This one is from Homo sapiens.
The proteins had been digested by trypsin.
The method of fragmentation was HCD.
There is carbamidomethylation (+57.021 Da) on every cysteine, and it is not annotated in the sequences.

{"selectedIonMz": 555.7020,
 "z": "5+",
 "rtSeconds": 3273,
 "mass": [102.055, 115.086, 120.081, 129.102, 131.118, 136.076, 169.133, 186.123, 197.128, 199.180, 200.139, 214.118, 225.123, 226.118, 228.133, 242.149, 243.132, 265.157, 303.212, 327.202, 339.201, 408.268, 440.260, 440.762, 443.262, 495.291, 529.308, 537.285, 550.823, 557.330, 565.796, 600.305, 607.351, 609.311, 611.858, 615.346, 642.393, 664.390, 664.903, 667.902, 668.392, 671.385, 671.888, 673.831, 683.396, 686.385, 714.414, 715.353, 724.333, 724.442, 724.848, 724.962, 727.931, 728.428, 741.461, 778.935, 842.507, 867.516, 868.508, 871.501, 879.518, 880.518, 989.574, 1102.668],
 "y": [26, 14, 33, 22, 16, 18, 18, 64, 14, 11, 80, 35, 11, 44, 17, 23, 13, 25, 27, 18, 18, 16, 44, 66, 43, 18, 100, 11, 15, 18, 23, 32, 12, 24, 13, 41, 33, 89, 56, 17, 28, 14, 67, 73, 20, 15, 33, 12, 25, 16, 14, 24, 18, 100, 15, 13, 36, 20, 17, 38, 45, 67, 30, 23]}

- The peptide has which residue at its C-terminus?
  Arginine (R)

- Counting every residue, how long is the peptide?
  24 amino acid residues.

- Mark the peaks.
  y4+ (529.308), y11++ (664.390), b12++ (673.831), y11+++ (443.262), y7+ (842.507), y5+ (642.393), imm(F) (120.081), b11-H2O++ (600.305), y8+ (989.574), y2+ (303.212), imm(E) (102.055), y4++ (265.157), b11++ (609.311), y9+ (1102.668), b10++ (565.796), b2++ (129.102), y8++ (495.291), PQL internal (339.201), PQLFTV internal (686.385), y6+ (741.461), y10-NH3++ (607.351), b13-H2O++ (715.353), b9++ (537.285)

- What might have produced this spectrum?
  {"KKKIEEAMDGSETPQLFTVLPEKR": "99%"}

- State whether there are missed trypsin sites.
  Missed sites: 4, after K1, K2, K3 and K23.